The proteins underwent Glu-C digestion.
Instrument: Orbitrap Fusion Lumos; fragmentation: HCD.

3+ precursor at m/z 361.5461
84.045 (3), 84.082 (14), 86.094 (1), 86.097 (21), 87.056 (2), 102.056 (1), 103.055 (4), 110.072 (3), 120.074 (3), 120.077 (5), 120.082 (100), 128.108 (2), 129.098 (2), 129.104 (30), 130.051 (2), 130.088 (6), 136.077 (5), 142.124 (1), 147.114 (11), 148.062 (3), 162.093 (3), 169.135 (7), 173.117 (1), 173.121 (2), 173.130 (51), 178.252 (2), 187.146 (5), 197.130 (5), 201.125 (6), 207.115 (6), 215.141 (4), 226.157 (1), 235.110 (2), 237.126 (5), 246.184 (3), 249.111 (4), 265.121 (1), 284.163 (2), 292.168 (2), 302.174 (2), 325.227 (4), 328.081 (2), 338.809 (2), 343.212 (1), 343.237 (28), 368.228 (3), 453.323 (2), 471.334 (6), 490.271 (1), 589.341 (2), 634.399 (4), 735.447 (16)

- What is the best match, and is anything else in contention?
    FSITYKPVK | near certain, 99%

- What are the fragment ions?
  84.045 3 ?
84.082 14 imm. K-NH3
86.094 1 ?
86.097 21 imm. L/I
87.056 2 ?
102.056 1 ?
103.055 4 ?
110.072 3 ?
120.074 3 ?
120.077 5 ?
120.082 100 imm. F
128.108 2 ?
129.098 2 ?
129.104 30 y1-H2O
130.051 2 ?
130.088 6 y1-NH3
136.077 5 imm. Y
142.124 1 ?
147.114 11 y1
148.062 3 ?
162.093 3 ?
169.135 7 int. PV-CO
173.117 1 ?
173.121 2 ?
173.130 51 int. SI-CO
178.252 2 ?
187.146 5 int. IT-CO
197.130 5 int. PV
201.125 6 int. SI
207.115 6 a2
215.141 4 int. IT
226.157 1 int. KP
235.110 2 b2
237.126 5 int. TY-CO
246.184 3 y2
249.111 4 ?
265.121 1 int. TY
284.163 2 int. SIT-H2O
292.168 2 int. YK
302.174 2 int. SIT
325.227 4 y3-H2O
328.081 2 ?
338.809 2 ?
343.212 1 ?
343.237 28 y3
368.228 3 y6(2+)
453.323 2 y4-H2O
471.334 6 y4
490.271 1 int. TYKP
589.341 2 ?
634.399 4 y5
735.447 16 y6